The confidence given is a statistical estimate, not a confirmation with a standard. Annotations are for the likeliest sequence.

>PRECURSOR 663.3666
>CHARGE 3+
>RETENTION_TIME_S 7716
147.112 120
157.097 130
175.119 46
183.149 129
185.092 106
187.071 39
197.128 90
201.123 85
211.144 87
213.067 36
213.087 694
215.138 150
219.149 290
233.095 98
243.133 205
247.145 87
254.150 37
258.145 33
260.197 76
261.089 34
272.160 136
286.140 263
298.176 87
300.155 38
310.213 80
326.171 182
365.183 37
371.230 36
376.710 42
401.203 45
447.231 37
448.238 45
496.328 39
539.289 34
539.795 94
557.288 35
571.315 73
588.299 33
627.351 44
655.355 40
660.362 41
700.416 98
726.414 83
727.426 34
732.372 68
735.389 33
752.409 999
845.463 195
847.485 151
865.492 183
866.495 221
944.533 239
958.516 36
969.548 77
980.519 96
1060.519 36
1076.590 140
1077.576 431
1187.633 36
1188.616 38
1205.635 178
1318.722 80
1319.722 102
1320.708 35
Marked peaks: y1 +K at 147.112, y2 +I at 260.197, y4 +HV at 496.328, y6 +GF at 700.416, y7 +F at 847.485, y9 +TQ at 1076.590, y10 +E at 1205.635, y11 +I at 1318.722, b2 +VG at 157.097, b3 +E at 286.140, b6 +ITG at 557.288, y8-NH3 at 958.516, y10-H2O at 1187.633, y10-NH3 at 1188.616, b6-H2O at 539.289, a3 at 258.145, y11 13C at 1319.722
First choice: VGEITGLIETQFGFHVIK
How sure: 99%
Chemical formula: C93H146N22O26
Error: +0.1 ppm
Intensity explained: 21%
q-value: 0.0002
Protein: peptidylprolyl isomerase (B9G79_00065, A0A1Z3N3N2)
Taxon: Bdellovibrio bacteriovorus
Precursor neutral mass: 1987.078 Da

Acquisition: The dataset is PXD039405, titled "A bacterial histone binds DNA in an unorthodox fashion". Sample conditions: organism: Bdellovibrio bacteriovorus; material: cells; extract: whole cell extract; method: Q Exactive, HCD, 120 min gradient. Protease for the digest: trypsin. These are HCD spectra.